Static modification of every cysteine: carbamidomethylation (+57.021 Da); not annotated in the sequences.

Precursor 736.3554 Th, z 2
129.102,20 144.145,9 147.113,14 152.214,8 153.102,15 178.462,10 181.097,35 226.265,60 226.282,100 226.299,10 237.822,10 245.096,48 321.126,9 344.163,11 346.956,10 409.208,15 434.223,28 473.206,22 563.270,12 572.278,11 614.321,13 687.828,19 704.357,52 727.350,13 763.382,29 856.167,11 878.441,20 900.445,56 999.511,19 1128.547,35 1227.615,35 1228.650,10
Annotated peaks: y1 +K (147.113), y4 +TGE (434.223), y5 +E (563.270), y7 +SI (763.382), y8 +H (900.445), y9 +V (999.511), y10 +E (1128.547), y11 +V (1227.615), y11++ (614.321), y12++ +M[Oxidation] (687.828), b2 +PM[Oxidation] (245.096), b3 +V (344.163), b4 +E (473.206), b5 +V (572.278), y1-H2O (129.102), b2-CH4SO (181.097), b4-CH4SO (409.208), precursor-CH4SO++ (704.357), precursor-H2O++ (727.350)
Match: PM[Oxidation]VEVHSIETGEK 98%
Elemental formula: C62H102N16O23S; Calculated mass: 1470.7024 Da; Error: -4.2 ppm; Explained intensity: 63%; Backbone bonds with an ion: 9 of 12; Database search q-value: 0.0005; Protein match: Large ribosomal subunit protein uL4 C-terminal domain-containing protein (CHLRE_09g397697v5, A8J0I0); Protein's organism: Chlamydomonas reinhardtii; Residues the ladder does not order: S7-I8, T10-E12

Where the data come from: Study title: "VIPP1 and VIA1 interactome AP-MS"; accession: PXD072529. Species in the dataset: Synechocystis sp. PCC 6803 and Chlamydomonas reinhardtii. The sample: extract: co-immunoprecipitation eluate, in-gel trypsin digest. Protease used: trypsin. How were the ions fragmented? By HCD.